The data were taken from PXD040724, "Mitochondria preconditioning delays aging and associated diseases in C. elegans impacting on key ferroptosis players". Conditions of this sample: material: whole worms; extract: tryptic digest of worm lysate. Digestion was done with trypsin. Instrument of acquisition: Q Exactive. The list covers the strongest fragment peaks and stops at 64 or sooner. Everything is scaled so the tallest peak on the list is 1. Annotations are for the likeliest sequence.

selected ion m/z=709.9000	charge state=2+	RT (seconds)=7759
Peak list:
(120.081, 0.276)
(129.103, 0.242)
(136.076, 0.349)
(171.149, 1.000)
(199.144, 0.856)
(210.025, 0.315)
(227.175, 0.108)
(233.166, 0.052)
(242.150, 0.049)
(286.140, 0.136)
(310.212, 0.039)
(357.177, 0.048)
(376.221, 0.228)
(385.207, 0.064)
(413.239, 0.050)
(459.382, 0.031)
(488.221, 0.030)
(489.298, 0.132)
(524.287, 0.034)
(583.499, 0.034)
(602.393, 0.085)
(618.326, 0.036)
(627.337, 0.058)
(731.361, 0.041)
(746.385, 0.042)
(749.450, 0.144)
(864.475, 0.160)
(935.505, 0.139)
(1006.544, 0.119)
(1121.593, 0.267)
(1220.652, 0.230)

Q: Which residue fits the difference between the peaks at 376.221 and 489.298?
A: Peak-to-peak difference 113.077; matches leucine or isoleucine (L/I), residue mass 113.084.

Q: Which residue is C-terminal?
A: K = lysine.

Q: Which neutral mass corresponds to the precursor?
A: 1417.785 Da = 2 × (m/z − 1.00728).

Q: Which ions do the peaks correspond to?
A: 376.221 y3 +TQK; 489.298 y4 +L; 602.393 y5 +L; 749.450 y6 +F; 864.475 y7 +D; 935.505 y8 +A; 1006.544 y9 +A; 1121.593 y10 +D; 1220.652 y11 +V; 199.144 b2 +VV; 413.239 b4 +VD; 129.103 y1-H2O; 171.149 a2; 227.175 internal-LL; 286.140 internal-VDA; 357.177 internal-VDAA; 385.207 internal-VVDA; 120.081 imm(F)

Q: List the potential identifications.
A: {"VVVDAADFLLTQK": "almost certain"}